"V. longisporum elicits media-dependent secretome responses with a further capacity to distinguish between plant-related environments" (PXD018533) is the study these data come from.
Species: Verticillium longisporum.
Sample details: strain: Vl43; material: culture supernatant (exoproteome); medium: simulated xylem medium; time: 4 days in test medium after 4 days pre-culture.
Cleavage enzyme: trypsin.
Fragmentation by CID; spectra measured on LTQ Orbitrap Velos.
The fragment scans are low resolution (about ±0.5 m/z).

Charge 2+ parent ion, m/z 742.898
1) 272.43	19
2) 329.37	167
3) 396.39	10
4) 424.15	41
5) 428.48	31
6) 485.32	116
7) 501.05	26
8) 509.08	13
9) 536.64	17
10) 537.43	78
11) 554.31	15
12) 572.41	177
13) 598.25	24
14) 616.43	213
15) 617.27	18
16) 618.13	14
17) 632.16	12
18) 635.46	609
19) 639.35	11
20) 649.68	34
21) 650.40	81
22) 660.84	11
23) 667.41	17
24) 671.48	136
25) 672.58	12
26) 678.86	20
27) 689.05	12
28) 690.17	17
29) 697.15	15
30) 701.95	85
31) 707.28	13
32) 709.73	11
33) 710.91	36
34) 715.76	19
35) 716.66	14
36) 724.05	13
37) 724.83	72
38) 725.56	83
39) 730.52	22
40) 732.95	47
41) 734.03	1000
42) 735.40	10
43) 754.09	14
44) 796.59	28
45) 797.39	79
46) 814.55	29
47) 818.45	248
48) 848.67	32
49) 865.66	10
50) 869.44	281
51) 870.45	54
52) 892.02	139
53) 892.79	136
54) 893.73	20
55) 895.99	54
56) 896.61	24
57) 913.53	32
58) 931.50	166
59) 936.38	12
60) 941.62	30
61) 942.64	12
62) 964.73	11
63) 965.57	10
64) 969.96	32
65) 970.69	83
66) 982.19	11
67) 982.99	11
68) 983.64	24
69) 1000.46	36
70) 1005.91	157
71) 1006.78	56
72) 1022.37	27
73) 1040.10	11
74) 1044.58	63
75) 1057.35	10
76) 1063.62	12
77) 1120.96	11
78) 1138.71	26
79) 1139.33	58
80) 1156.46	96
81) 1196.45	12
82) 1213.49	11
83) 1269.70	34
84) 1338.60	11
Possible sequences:
1. QSPQLLM[Oxidation]VSGVGPR (secure)
Modifications: oxidation on M7
Formula: C63H109N19O20S
Monoisotopic mass: 1483.7817 Da
Intensity explained: 59%
Bonds covered: 10 of 13
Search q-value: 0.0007
Precursor neutral mass: 1483.781 Da
Cleavage: one end was not made by the enzyme
Order not shown by the fragments: P3-Q4, G12-R14
Explained peaks:
y3 329.37
b4-NH3 424.15
y4 428.48
y5 485.32
b5-NH3 537.43
y6 572.41
y12++ 635.46
b6-NH3 650.40
y7 671.48
y7 M+1 672.58
y13++ 678.86
precursor-H2O++ 734.03
b7-H2O 796.59
b7-NH3 797.39
b7 814.55
y8 818.45
b8-NH3 896.61
y9 931.50
b9-NH3 983.64
b9 1000.46
y10 1044.58
b11-H2O 1138.71
b11 1156.46
y12 1269.70